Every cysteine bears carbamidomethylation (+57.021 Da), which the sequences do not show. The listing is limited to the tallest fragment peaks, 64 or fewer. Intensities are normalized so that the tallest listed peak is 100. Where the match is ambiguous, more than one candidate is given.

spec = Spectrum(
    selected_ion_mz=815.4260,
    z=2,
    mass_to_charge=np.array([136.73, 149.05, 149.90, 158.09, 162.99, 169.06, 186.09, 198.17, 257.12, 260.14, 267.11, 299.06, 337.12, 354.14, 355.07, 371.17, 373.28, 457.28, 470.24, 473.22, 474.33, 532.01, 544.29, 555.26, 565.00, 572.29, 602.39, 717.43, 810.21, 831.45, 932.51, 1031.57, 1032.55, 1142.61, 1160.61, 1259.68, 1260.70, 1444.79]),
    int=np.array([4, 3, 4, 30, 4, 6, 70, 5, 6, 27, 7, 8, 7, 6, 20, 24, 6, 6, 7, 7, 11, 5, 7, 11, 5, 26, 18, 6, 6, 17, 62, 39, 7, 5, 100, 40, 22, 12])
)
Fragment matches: y(11) 1160.61 | b(2) 186.09 | y(9) 932.51 | y(12) 1259.68 | y(10) 1031.57 | a(2) 158.09 | b(4) 371.17 | y(6) 602.39 | y(8) 831.45 | y(14) 1444.79 | y(4) 474.33 | b(5) 470.24 | b(2)-NH3 169.06 | internal AGQ 257.12 | b(4)-NH3 354.14 | y(3) 373.28 | y(7) 717.43 | y(11)-H2O 1142.61
Likeliest peptide: NAGQVEVTNDGATILK
ID confidence: very high, 99%
Precursor error: +0.3 ppm | Bonds covered: 10 of 15 | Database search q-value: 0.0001 | Source protein: T-complex protein 1 subunit beta (LOC113508363, A0A7E5X1U5) | Location: 56-71 | Taxon: Trichoplusia ni | Stretches of unproven order: N1-A2, G3-Q4, G11-A12, I14-K16

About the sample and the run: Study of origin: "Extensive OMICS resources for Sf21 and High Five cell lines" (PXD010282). Organisms in this study: Spodoptera frugiperda and Trichoplusia ni. Conditions of this sample: strain: High Five; material: cells; extract: tryptic peptides, high pH reversed-phase prefractionated; method: MaxQuant Andromeda peak list, HCD FTMS. Enzyme: trypsin. Charge deconvolution was applied to those fragments whose charge was readable.